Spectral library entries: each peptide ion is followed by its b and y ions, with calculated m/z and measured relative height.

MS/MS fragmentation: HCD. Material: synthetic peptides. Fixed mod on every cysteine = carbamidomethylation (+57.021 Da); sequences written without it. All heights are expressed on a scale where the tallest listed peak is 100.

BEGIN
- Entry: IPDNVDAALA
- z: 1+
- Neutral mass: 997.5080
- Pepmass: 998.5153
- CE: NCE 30
mass/charge Int. label
211.144 15.3 b2
326.171 12.5 b3
440.214 63.9 b4
539.282 76.4 b5
654.309 93.1 b6
725.346 41.7 b7
796.384 100.0 b8
885.431 9.7 y9
909.468 13.9 b9
END

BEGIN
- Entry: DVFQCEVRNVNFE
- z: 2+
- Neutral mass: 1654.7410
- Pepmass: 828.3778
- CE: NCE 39
mass/charge Int. label
148.060 43.8 y1
215.103 100.0 b2
295.129 74.0 y2
362.171 20.8 b3
409.172 6.2 y3
490.230 8.3 b4
517.740 4.2 b8++
650.260 6.2 b5
778.384 51.0 y6
877.453 39.6 y7
1006.495 38.5 y8
1034.472 28.1 b8
1148.515 46.9 b9
1166.526 66.7 y9
1294.584 16.7 y10
1361.627 9.4 b11
1441.653 4.2 y11
END

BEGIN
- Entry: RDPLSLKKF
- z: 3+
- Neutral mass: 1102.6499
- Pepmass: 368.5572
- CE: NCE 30
mass/charge Int. label
166.086 6.0 y1
268.184 3.0 y4++
272.135 100.0 b2
285.156 2.0 b5++
294.181 30.0 y2
311.700 7.0 y5++
368.242 5.0 y6++
369.188 92.0 b3
416.768 5.0 y7++
422.276 19.0 y3
469.793 3.0 b8++
474.282 3.0 y8++
482.272 21.0 b4
535.360 6.0 y4
569.304 9.0 b5
622.392 23.0 y5
682.388 6.0 b6
735.476 2.0 y6
810.483 5.0 b7
END

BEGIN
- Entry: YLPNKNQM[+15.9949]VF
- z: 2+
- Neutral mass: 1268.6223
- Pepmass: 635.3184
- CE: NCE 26
mass/charge Int. label
166.086 6.0 y1
265.155 3.0 y2
277.155 16.0 b2
412.190 1.0 y3
497.245 100.0 y8++
503.245 3.0 b8++
552.779 3.0 b9++
553.787 3.0 y9++
654.292 1.0 y5
782.387 2.0 y6
858.447 1.0 b7
896.429 3.0 y7
993.482 49.0 y8
1005.482 3.0 b8
END

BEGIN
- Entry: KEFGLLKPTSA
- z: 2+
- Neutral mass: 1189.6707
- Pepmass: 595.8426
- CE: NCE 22
mass/charge Int. label
177.087 7.0 y2
258.145 19.0 b2
278.135 5.0 y3
375.187 100.0 y4
405.213 19.0 b3
457.279 4.0 b8++
462.235 6.0 b4
503.282 44.0 y5
507.803 26.0 b9++
531.795 4.0 y10++
551.319 47.0 b10++
575.319 40.0 b5
616.366 39.0 y6
688.403 56.0 b6
729.451 10.0 y7
786.472 29.0 y8
816.498 87.0 b7
933.540 84.0 y9
1014.598 8.0 b9
1062.583 78.0 y10
END

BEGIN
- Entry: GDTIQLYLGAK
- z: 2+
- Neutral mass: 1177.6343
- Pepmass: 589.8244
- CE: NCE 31
mass/charge Int. label
147.113 10.0 y1
173.056 6.0 b2
218.150 6.0 y2
274.103 45.0 b3
275.171 31.0 y3
387.187 5.0 b4
388.255 24.0 y4
396.734 3.0 y7++
453.276 3.0 y8++
515.246 1.0 b5
551.319 36.0 y5
628.330 2.0 b6
664.403 50.0 y6
792.461 100.0 y7
905.545 21.0 y8
1006.593 5.0 y9
END

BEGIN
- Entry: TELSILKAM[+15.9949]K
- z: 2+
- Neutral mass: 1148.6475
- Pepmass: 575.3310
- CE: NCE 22
mass/charge Int. label
147.113 10.0 y1
231.098 80.0 b2
294.148 4.0 y2
344.182 26.0 b3
365.185 18.0 y3
403.744 5.0 y7++
431.214 13.0 b4
460.286 100.0 y8++
493.280 22.0 y4
502.278 3.0 b9++
524.807 13.0 y9++
544.298 9.0 b5
606.364 44.0 y5
657.382 7.0 b6
719.448 22.0 y6
785.477 3.0 b7
806.480 57.0 y7
856.514 3.0 b8
919.565 46.0 y8
1003.549 10.0 b9
END

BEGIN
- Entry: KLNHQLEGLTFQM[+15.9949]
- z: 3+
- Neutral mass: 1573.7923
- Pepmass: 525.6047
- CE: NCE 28
mass/charge Int. label
166.053 100.0 y1
294.112 13.0 y2
311.177 4.0 b5++
356.229 1.0 b3
367.719 4.0 b6++
432.240 7.0 b7++
441.180 3.0 y3
460.751 12.0 b8++
517.293 30.0 b9++
542.228 2.0 y4
567.817 70.0 b10++
621.347 4.0 b5
641.351 27.0 b11++
705.380 23.0 b12++
734.431 5.0 b6
863.473 5.0 b7
920.495 4.0 b8
1033.579 8.0 b9
1134.627 8.0 b10
1281.695 3.0 b11
END